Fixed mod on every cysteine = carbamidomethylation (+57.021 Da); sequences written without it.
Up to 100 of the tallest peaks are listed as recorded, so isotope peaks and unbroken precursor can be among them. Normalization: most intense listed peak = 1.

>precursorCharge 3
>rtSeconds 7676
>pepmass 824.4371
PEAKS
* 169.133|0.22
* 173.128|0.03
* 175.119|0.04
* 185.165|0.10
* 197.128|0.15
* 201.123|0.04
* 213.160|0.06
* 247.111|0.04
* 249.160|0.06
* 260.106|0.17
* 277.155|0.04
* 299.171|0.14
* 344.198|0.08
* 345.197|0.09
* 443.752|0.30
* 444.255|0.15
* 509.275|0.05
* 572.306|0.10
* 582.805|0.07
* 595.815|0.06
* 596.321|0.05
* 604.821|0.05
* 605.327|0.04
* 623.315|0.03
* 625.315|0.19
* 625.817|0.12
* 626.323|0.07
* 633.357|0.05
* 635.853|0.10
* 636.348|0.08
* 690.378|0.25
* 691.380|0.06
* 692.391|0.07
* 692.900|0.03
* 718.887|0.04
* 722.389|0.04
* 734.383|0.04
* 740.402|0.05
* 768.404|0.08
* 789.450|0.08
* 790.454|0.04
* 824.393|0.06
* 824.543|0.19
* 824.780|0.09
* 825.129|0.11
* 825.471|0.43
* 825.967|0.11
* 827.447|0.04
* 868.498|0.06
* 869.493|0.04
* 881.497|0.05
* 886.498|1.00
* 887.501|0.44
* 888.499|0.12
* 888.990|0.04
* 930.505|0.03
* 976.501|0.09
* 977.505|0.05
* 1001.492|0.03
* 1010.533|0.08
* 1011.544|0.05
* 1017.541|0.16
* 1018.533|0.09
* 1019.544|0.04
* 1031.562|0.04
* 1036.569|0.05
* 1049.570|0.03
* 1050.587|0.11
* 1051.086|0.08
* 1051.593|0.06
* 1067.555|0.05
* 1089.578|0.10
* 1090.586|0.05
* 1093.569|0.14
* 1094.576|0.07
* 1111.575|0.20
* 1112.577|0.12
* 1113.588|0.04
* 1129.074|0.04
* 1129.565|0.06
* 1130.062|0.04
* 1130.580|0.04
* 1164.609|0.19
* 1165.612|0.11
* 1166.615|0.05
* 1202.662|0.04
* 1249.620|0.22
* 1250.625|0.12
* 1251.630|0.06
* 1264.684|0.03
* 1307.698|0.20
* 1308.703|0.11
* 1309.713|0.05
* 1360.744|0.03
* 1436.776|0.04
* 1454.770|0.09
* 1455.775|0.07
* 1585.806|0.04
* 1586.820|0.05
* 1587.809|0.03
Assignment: IYTPHGVIETPVFMPVGTQGTVK
Confidence in the match: 99%
Mass error: -1.4 ppm
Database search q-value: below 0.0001
Protein match: Queuine tRNA-ribosyltransferase (tgt, O67331)
Neutral mass: 2470.289 Da
Fragment assignments: 633.357 = y6 | 690.378 = y7 | 789.450 = y8 | 886.498 = y9 | 443.752 = y9^2+ | 1017.541 = y10 | 509.275 = y10^2+ | 1164.609 = y11 | 582.805 = y11^2+ | 1360.744 = y13 | 930.505 = y18^2+ | 277.155 = b2 | 768.404 = b7 | 881.497 = b8 | 1010.533 = b9 | 1111.575 = b10 | 604.821 = b11^2+ | 1307.698 = b12 | 1454.770 = b13 | 1585.806 = b14 | 868.498 = y9-H2O | 722.389 = y14-H2O^2+ | 1089.578 = y21-NH3^2+ | 1093.569 = b10-H2O | 595.815 = b11-H2O^2+ | 1436.776 = b13-H2O | 718.887 = b13-H2O^2+ | 249.160 = a2 | 169.133 = int PV-CO | 173.128 = int TV-CO | 185.165 = int VI-CO | 197.128 = int PV | 201.123 = int TV | 213.160 = int VI | 344.198 = int PVF | 444.255 = y9^2+ isotope | 596.321 = b11-H2O^2+ isotope | 605.327 = b11^2+ isotope | 691.380 = y7 isotope | 790.454 = y8 isotope | 887.501 = y9 isotope | 888.499 = y9 2nd isotope | 1011.544 = b9 isotope | 1094.576 = b10-H2O isotope | 1112.577 = b10 isotope | 1113.588 = b10 2nd isotope | 1165.612 = y11 isotope | 1166.615 = y11 2nd isotope | 1308.703 = b12 isotope | 1309.713 = b12 2nd isotope | 1455.775 = b13 isotope | 1586.820 = b14 isotope

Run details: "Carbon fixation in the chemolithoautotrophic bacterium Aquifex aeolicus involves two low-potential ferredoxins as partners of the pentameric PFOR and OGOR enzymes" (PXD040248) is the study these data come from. Species: Aquifex aeolicus. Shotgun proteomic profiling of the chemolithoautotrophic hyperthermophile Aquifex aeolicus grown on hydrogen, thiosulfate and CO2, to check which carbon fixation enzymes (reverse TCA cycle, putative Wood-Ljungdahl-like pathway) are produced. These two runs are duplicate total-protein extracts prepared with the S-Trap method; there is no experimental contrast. Recorded for this sample: strain: VF5; material: cells; medium: SME mineral medium with thiosulfate under H2/CO2; time: late exponential phase; extract: total protein extract (5% SDS), S-Trap digestion. Enzymatic digestion was performed using trypsin. The spectra come from Q Exactive, and fragmentation was by HCD.